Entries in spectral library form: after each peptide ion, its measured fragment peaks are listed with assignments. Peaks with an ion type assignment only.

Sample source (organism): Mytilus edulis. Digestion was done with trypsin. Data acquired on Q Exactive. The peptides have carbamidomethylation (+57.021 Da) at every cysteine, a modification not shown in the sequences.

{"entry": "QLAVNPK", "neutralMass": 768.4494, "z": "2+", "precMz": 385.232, "mz_values": [70.066,72.081,84.045,84.081,86.097,87.055,101.071,129.102,130.086,143.117,147.113,171.113,214.155,224.139,225.122,226.154,244.165,295.176,296.157,313.187,341.181,358.208,376.226,394.245,457.276,508.288,528.313], "intensity_values": [761,426,305,392,523,69,118,453,129,171,300,120,216,190,81,219,999,163,96,79,190,469,467,172,223,254,731], "ann": ["imm. P","imm. V","imm. Q-NH3","imm. K-NH3","imm. L/I","imm. N","a1","y1-H2O","y1-NH3","int(AV-CO)","y1","int(AV)","a2","b2-H2O","b2-NH3","y2-H2O","y2","b3-H2O","b3-NH3","b3","y3-NH3","y3","precursor-H2O 2+","b4-H2O","y4","b5-H2O","y5"]}
Certainty: 99%

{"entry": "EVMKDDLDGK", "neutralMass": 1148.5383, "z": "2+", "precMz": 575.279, "mz_values": [84.044,84.081,86.096,88.039,102.055,104.053,129.102,130.086,147.112,201.122,204.133,229.117,461.217,566.271,662.294,790.386,921.426], "intensity_values": [346,721,597,91,357,175,999,309,417,341,250,135,55,374,189,159,104], "ann": ["imm. E-H2O","imm. K-NH3","imm. L/I","imm. D","a1","imm. M","y1-H2O","y1-NH3","y1","a2","y2","b2","y8 2+","precursor-H2O 2+","y6","y7","y8"]}
Certainty: 99%

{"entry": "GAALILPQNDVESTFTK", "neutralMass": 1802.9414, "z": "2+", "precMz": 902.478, "mz_values": [129.065,129.102,147.112,200.102,226.118,285.191,313.185,398.274,426.270,583.306,633.300,712.347,1040.481,1248.562,1265.600,1378.684], "intensity_values": [49,171,61,378,68,208,480,207,291,52,82,80,85,53,999,310], "ann": ["b2","y1-H2O","y1","b3","int(PQ)","a4","b4","a5","b5","y5","y11 2+","y6","y9","y11-NH3","y11","y12"]}
Certainty: 99%